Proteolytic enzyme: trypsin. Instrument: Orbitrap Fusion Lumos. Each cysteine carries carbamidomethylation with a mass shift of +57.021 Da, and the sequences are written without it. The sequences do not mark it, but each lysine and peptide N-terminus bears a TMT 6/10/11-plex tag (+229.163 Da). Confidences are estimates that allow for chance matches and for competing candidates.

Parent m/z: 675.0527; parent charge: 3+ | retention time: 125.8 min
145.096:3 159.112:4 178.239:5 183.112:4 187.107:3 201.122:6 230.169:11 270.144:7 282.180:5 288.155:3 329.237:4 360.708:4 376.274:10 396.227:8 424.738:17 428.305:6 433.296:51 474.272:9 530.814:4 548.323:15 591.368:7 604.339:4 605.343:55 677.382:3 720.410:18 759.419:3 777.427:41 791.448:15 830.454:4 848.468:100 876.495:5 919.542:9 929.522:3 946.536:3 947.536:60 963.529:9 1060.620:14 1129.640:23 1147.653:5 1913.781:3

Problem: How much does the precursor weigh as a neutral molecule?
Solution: The neutral mass is 2022.136 Da, from (m/z − 1.00728) × 3.

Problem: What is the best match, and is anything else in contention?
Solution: VVYEAGVLSVTAGDGK
Confidence in the match: 0.99
Alternative assignments: nothing close

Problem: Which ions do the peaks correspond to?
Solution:
848.468 → b6
947.536 → b7
605.343 → y4
433.296 → y2
777.427 → y6
1129.640 → b9-H2O
720.410 → b4
548.323 → y3
791.448 → b5
1060.620 → b8
230.169 → tag ion
376.274 → y1
963.529 → y8
919.542 → a7
270.144 → internal SVT-H2O
591.368 → b3
428.305 → b2
201.122 → internal LS
876.495 → y7
1147.653 → b9
159.112 → internal SV-CO
329.237 → b1
183.112 → internal LS-H2O
830.454 → b6-H2O
929.522 → b7-H2O
187.107 → internal SV
288.155 → internal SVT
759.419 → y6-H2O

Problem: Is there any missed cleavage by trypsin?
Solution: No, none.

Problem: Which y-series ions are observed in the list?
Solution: y1, y2, y3, y4, y6, y7 and y8.

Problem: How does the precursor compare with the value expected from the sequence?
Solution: That is an error of -2.0 ppm, since the calculated m/z is 675.0540.